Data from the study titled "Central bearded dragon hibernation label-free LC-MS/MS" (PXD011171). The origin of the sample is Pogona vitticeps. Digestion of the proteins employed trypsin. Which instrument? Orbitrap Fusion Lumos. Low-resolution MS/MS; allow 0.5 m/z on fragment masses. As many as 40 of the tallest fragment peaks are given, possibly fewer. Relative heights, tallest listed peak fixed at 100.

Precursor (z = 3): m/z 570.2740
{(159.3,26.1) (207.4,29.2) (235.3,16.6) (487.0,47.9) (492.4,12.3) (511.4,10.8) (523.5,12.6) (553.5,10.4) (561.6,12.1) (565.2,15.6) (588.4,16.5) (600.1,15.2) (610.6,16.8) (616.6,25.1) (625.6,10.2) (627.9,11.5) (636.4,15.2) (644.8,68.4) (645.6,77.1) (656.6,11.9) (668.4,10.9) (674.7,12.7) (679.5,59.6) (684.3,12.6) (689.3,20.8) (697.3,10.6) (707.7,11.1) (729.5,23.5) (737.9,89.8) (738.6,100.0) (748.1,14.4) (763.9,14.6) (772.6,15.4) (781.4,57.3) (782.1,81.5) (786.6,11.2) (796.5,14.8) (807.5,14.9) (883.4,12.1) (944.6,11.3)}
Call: FSWGGETHKPAYGSGK
Certainty: high, 99%
Modified residues: none
Molecular formula: C78H109N21O23
Precursor error: -0.2 ppm
Share of listed intensity explained: 42%
Backbone bonds with an ion: 9 of 15
Protein match: Myelin basic protein (MBP, A0ABM5GB13)
Residues: 307-322
Precursor neutral mass: 1707.800 Da
Order not shown by the fragments: G5-E6, P10-A11, Y12-K16
Matched peaks: Imm-W at 159.3, a2 at 207.4, b2 at 235.3, y14^3+ at 492.4, y5 at 511.4, y10^2+ at 523.5, b11^2+ at 600.1, y12^2+ at 616.6, y13^2+ at 644.8, y7 at 679.5, y14^2+ at 737.9, y15^2+ at 781.4, y8 at 807.5, y9 at 944.6